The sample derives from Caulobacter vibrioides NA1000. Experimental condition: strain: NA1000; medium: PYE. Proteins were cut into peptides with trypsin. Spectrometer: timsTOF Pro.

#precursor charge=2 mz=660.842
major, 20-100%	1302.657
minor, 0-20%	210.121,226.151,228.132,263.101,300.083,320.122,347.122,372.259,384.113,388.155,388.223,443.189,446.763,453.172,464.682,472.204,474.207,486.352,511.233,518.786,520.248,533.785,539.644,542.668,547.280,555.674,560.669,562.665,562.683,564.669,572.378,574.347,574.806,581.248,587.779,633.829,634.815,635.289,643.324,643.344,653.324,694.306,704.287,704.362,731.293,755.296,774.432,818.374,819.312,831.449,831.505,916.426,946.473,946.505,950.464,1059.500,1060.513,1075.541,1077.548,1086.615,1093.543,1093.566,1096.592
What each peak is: {"b2-H2O+": 210.12, "b2+": 228.13, "int. FDG": 320.12, "y3+": 372.26, "y10++": 547.28, "y5+": 572.38, "b11++": 587.78, "b7-H2O+": 731.29, "y7+": 774.43, "b8-NH3+": 819.31, "y8+": 831.45, "y9+": 946.47, "b10-H2O+": 1059.50, "y10-H2O+": 1075.54, "y10+": 1093.54}
Call: QVFDGSDSLKPK (secure)
Formula: C58H93N15O20
Calculated monoisotopic mass: 1319.6721 Da
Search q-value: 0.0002
Protein match: site-specific DNA-methyltransferase (adenine-specific) (CCNA_00869, A0A0H3C6H9)
Residues: 142-153
Residues the ladder does not order: Q1-V2, S6-D7, S8-L9, K10-P11